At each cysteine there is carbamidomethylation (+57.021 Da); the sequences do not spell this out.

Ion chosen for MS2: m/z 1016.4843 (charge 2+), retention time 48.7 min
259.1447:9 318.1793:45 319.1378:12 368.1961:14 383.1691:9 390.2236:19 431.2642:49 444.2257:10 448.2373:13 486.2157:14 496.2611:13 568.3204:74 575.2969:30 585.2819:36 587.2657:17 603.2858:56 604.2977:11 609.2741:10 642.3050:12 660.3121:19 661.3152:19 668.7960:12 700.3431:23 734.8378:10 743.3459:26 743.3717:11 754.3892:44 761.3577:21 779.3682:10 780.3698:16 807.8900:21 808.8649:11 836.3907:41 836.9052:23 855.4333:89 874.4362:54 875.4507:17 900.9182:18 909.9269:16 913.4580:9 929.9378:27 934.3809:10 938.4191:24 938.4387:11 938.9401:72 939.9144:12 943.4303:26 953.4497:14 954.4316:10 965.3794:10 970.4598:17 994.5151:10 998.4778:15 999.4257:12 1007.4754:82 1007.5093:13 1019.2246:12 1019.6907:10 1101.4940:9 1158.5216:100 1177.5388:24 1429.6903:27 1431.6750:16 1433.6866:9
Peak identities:
318.1793,y3
431.2642,y4
568.3204,y5
754.3892,y7
855.4333,y8
970.4598,y9
1101.4940,y10
1158.5216,y11
1429.6903,y14
779.3682,y16^2
807.8900,y17^2
836.3907,y18^2
909.9269,y19^2
938.4387,y20^2
603.2858,b8
660.3121,b9
761.3577,b10
874.4362,b11
1177.5388,b14
943.4303,b21^2
953.4497,y9-17
900.9182,y19-18^2
929.9378,y20-17^2
585.2819,b8-18
642.3050,b9-18
743.3459,b10-18
913.4580,b12-18
575.2969,a8
1007.4754,precursor-18^2
319.1378,int(GFGG)
Match: GVGFGGGAGTLGMDTGEHLGNK - 99%
Modifications: none
Precursor mass error: +3.0 ppm
Backbone bonds with an ion: 17 of 21
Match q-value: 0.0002
Order not shown by the fragments: G1-V2, G7-A8, G16-E17, G20-N21

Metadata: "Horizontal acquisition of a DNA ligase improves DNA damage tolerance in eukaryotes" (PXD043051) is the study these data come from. Source species: Adineta vaga. Experimental condition: material: whole animal soluble protein extract. Proteins were digested with trypsin. Spectra from timsTOF Pro.